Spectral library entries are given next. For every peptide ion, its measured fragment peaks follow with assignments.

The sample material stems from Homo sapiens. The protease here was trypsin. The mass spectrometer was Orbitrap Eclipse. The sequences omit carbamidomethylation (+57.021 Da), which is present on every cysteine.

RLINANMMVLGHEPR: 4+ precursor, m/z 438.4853
157.108 / 329 [y1-H2O]
158.092 / 257 [y1-NH3]
158.100 / 322
170.092 / 371
173.092 / 312
175.119 / 562 [y1]
178.144 / 375
181.542 / 688
185.165 / 1449 [VL-CO internal]
186.087 / 877 [NA internal]
195.088 / 369 [GH internal]
203.121 / 2010 [MV-CO internal]
213.160 / 568 [VL internal]
218.096 / 522 [NM-CO internal]
224.103 / 278
225.171 / 249
229.064 / 371
231.116 / 1112 [MV internal]
235.093 / 859 [MM-CO internal]
242.197 / 807 [a2]
246.091 / 529 [NM internal]
249.163 / 446 [b4²⁺]
255.145 / 281 [y2-NH3]
263.088 / 1205 [MM internal]
267.109 / 297 [HE internal]
269.640 / 2203 [y4²⁺]
270.192 / 3877 [b2]
272.172 / 6602 [y2]
283.104 / 341
284.682 / 371 [b5²⁺]
298.151 / 2981 [y5²⁺]
300.101 / 395
308.172 / 331 [LGH internal]
310.679 / 489
319.193 / 499
324.130 / 522 [GHE internal]
341.703 / 339 [b6²⁺]
354.693 / 6050 [y6²⁺]
355.143 / 540
355.282 / 1439 [a3]
357.181 / 349 [y9³⁺]
360.105 / 475
360.711 / 853
362.157 / 760 [MMV internal]
376.200 / 1002
377.131 / 555 [NMM internal]
383.277 / 5073 [b3]
383.844 / 479
390.197 / 1262
398.710 / 500 [b7-NH3²⁺]
400.303 / 425
401.214 / 1523 [y3]
404.227 / 8853 [y7²⁺]
407.224 / 435 [b7²⁺]
417.971 / 565
418.222 / 620
422.228 / 375
422.478 / 542
433.983 / 399 [precursor-H2O⁴⁺]
434.230 / 678 [precursor-NH3⁴⁺]
434.480 / 755 [precursor-NH3⁴⁺ isotope]
469.324 / 784 [a4]
469.747 / 6709 [y8²⁺]
480.293 / 357 [b4-NH3]
497.319 / 10000 [b4]
505.298 / 295
535.268 / 4092 [y9²⁺]
536.284 / 433
538.273 / 1644 [y4]
540.260 / 281
540.362 / 2134 [a5]
551.329 / 284 [b5-NH3]
568.356 / 5107 [b5]
570.844 / 671
583.776 / 1471 [y10-NH3²⁺]
585.383 / 607
592.289 / 2244 [y10²⁺]
595.294 / 9609 [y5]
597.773 / 401
619.294 / 844 [y11-NH3²⁺]
624.286 / 298
627.808 / 645 [y11²⁺]
654.405 / 563 [a6]
665.373 / 1536 [b6-NH3]
667.323 / 535
676.316 / 477 [y12-NH3²⁺]
682.399 / 5913 [b6]
691.388 / 3687
708.378 / 7544 [y6]
708.415 / 3110
718.363 / 652
785.445 / 513 [a7]
796.413 / 543 [b7-NH3]
798.364 / 384
807.447 / 3494 [y7]
813.439 / 868 [b7]
817.431 / 516
910.427 / 424
927.453 / 460 [b8-NH3]
938.487 / 1281 [y8]
Conf.: almost certain

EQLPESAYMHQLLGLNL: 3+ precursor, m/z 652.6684
171.113 / 1660 [LG internal]
181.542 / 1647
183.113 / 702
187.108 / 1193
197.128 / 925
199.108 / 758 [PE-CO internal]
200.139 / 1327
212.092 / 2123
212.103 / 1332
227.103 / 2195 [PE internal]
228.134 / 2167 [y2-H2O]
229.118 / 4758 [y2-NH3]
230.114 / 931 [a2]
240.098 / 7305 [b2-H2O]
241.082 / 1032 [b2-NH3]
242.150 / 731 [QL internal]
246.145 / 9219 [y2]
258.108 / 10000 [b2]
265.118 / 927
285.156 / 1730 [GLN internal]
286.140 / 1392
296.197 / 1353
314.135 / 1102 [PES internal]
325.187 / 3167
326.171 / 902
353.182 / 4878 [b3-H2O]
358.161 / 1047
359.029 / 661
371.193 / 4546 [b3]
389.218 / 661
398.240 / 1097 [y4-H2O]
399.224 / 2202 [y4-NH3]
411.224 / 953
412.187 / 1511
416.250 / 1132 [y4]
429.089 / 654
431.086 / 1105
439.255 / 683
441.198 / 2301
472.700 / 1786
512.272 / 614
515.245 / 933
522.234 / 743
522.256 / 1506
525.271 / 640
529.242 / 2238
529.334 / 773 [y5]
540.245 / 1039
540.266 / 3855
571.787 / 857
579.277 / 615 [b5-H2O]
585.784 / 1932
614.295 / 2101
625.334 / 789
635.319 / 1621
648.787 / 680 [b11-H2O²⁺]
656.840 / 1083
657.793 / 1063 [b11²⁺]
670.837 / 1451
700.337 / 1378
705.330 / 1792 [b12-H2O²⁺]
714.335 / 2812 [b12²⁺]
727.858 / 1698
728.354 / 3447
742.845 / 1340
755.357 / 691 [b7]
756.878 / 811
761.872 / 676 [b13-H2O²⁺]
762.372 / 1027 [b13-H2O²⁺ isotope]
770.877 / 2262 [b13²⁺]
771.378 / 2488 [b13²⁺ isotope]
784.400 / 1871 [y14-H2O²⁺]
784.898 / 2593 [y14-NH3²⁺]
790.382 / 1412 [b14-H2O²⁺]
790.882 / 2141 [b14-H2O²⁺ isotope]
793.406 / 2698 [y14²⁺]
793.907 / 2861 [y14²⁺ isotope]
799.387 / 7393 [b14²⁺]
816.334 / 1078
841.933 / 1309
847.423 / 649 [b15-NH3²⁺]
850.449 / 657
855.929 / 3064 [b15²⁺]
912.951 / 1649 [b16²⁺]
913.446 / 4387
944.393 / 2644
1001.485 / 638
1029.482 / 803
1057.477 / 4185
1142.567 / 720
1170.560 / 4990
1227.582 / 4065
1283.645 / 683
1296.567 / 1582 [b11-H2O]
1312.671 / 655
1340.666 / 3152
1409.652 / 1422 [b12-H2O]
1454.711 / 1763
1455.700 / 3467
1579.756 / 870 [b14-H2O]
Conf.: almost certain

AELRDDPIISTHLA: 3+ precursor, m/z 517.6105
173.092 / 497 [a2]
181.543 / 101
183.149 / 318
201.087 / 528 [b2]
203.139 / 108 [y2]
223.156 / 117 [HL-CO internal]
239.114 / 346 [TH internal]
251.151 / 427 [HL internal]
264.110 / 115
282.120 / 109
308.136 / 207 [STH-H2O internal]
321.185 / 1233 [y6²⁺]
321.203 / 312
325.188 / 138
326.146 / 1223 [STH internal]
340.199 / 1165 [y3]
341.662 / 208 [b6-H2O²⁺]
350.667 / 903 [b6²⁺]
352.199 / 228 [THL internal]
363.201 / 145
363.675 / 166
384.699 / 392
390.189 / 314 [b7-H2O²⁺]
393.225 / 132
399.194 / 2944 [b7²⁺]
411.236 / 681
419.744 / 174
421.220 / 282
423.236 / 109 [y4-H2O]
426.254 / 432 [y8²⁺]
432.733 / 127
439.231 / 2529 [ISTH internal]
441.247 / 922 [y4]
441.738 / 4458
455.262 / 101
455.736 / 848 [b8²⁺]
470.273 / 112 [b4]
498.281 / 128
500.247 / 766 [LRDD internal]
510.268 / 256 [y5-H2O]
511.609 / 108 [precursor-H2O³⁺]
512.278 / 318 [b9²⁺]
524.320 / 723
527.258 / 177
528.279 / 5508 [y5]
534.304 / 205
552.315 / 2235
574.808 / 127
585.300 / 291 [b5]
597.300 / 263
611.280 / 146
614.327 / 110
618.286 / 108
623.353 / 422 [y6-H2O]
626.327 / 679
629.290 / 255
631.350 / 138
641.363 / 10000 [y6]
641.396 / 867
668.338 / 177
675.874 / 1011 [y12²⁺]
682.317 / 1761 [b6-H2O]
682.389 / 237
684.296 / 127
700.328 / 5938 [b6]
709.401 / 153
710.385 / 243
712.437 / 436
725.396 / 766
726.343 / 126
740.395 / 166 [y13²⁺]
753.391 / 153
754.447 / 434 [y7]
768.390 / 232
797.380 / 7393 [b7]
825.521 / 323
838.480 / 209
851.500 / 219 [y8]
882.470 / 1050 [a8]
910.465 / 6216 [b8]
910.507 / 126
Conf.: almost certain